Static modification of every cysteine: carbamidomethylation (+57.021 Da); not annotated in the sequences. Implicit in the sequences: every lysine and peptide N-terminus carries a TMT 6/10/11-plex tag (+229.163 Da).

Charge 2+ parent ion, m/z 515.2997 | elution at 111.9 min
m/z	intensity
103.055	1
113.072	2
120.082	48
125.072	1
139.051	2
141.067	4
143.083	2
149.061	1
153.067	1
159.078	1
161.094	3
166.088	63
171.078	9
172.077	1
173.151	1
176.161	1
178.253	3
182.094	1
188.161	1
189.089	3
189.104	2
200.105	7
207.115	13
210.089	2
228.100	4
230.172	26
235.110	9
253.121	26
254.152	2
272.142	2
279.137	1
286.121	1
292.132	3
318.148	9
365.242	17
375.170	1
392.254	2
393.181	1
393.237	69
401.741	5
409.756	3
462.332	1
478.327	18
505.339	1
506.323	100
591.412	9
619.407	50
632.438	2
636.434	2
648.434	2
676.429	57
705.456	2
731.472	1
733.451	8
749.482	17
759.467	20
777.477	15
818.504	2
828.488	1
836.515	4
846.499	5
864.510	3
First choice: YLLGTSF
How sure: high
Calculated mass: 1028.5745 Da | Mass error: +10.0 ppm | Matched intensity: 85% | Bonds covered: 6 of 6 | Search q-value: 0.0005 | Species: Desulfitobacterium hafniense | Termini: one end was not made by the enzyme
Interpreted peaks:
103.055	1	unknown
113.072	2	unknown
120.082	48	imm. F
125.072	1	unknown
139.051	2	unknown
141.067	4	internal GT-H2O
143.083	2	unknown
149.061	1	unknown
153.067	1	unknown
159.078	1	internal GT
161.094	3	internal TS-CO
166.088	63	y1
171.078	9	internal TS-H2O
172.077	1	unknown
173.151	1	unknown
176.161	1	unknown
178.253	3	unknown
182.094	1	unknown
188.161	1	unknown
189.089	3	internal TS
189.104	2	unknown
200.105	7	unknown
207.115	13	unknown
210.089	2	unknown
228.100	4	unknown
230.172	26	cleaved tag
235.110	9	y2-H2O
253.121	26	y2
254.152	2	unknown
272.142	2	unknown
279.137	1	unknown
286.121	1	unknown
292.132	3	unknown
318.148	9	unknown
365.242	17	a1
375.170	1	unknown
392.254	2	unknown
393.181	1	y4-H2O
393.237	69	b1
401.741	5	unknown
409.756	3	unknown
462.332	1	unknown
478.327	18	a2
505.339	1	unknown
506.323	100	b2
591.412	9	a3
619.407	50	b3
632.438	2	unknown
636.434	2	unknown
648.434	2	a4
676.429	57	b4
705.456	2	unknown
731.472	1	unknown
733.451	8	unknown
749.482	17	a5
759.467	20	b5-H2O
777.477	15	b5
818.504	2	unknown
828.488	1	unknown
836.515	4	a6
846.499	5	b6-H2O
864.510	3	b6

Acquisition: Organism: Desulfitobacterium hafniense DCB-2. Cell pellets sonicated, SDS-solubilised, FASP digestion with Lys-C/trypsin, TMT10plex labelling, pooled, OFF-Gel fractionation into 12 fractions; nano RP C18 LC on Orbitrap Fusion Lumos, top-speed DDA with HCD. The sample: strain: DCB-2; material: cells; extract: OFF-Gel peptide fraction; fraction: 06. Digest: trypsin. Instrument: Orbitrap Fusion Lumos, HCD.